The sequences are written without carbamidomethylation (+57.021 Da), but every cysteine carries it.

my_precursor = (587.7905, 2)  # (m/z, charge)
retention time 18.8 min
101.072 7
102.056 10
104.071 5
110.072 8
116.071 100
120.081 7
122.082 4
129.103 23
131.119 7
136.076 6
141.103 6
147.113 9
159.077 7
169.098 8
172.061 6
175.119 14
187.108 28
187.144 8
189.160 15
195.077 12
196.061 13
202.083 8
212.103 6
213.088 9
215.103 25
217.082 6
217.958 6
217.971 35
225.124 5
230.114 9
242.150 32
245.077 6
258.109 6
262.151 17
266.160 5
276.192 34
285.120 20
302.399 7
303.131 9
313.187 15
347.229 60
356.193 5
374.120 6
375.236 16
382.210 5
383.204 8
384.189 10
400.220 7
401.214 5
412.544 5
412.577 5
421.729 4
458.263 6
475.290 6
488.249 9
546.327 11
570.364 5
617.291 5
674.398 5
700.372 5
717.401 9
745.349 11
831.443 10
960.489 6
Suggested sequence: GTK[GG]SEQLSNP, confident
Calculated monoisotopic mass: 1173.5626 Da
Intensity explained: 25%
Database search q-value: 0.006
From protein: Histone deacetylase 2 (HDAC2, Q92769)
Taxon: Homo sapiens
Assigned peaks:
- Q immonium, 101.072
- E immonium, 102.056
- y_1, 116.071
- b_2, 159.077
- y_2-H2O, 212.103
- y_2-NH3, 213.088
- y_2, 230.114
- b_3-H2O, 383.204
- b_3-NH3, 384.189
- b_3, 401.214
- b_4, 488.249
- b_5, 617.291
- b_6, 745.349

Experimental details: The sample was prepared from Homo sapiens. Sample conditions: strain: U2OS; material: cells; treatment: MG132 (proteasome inhibitor); dose: 10 µM; time: 4 h; medium: DMEM with 10% fetal bovine serum; extract: diGly (K-ε-GG) antibody enrichment; fraction: pool P2. Protease: trypsin. The spectra come from Q Exactive, and fragmentation was by HCD.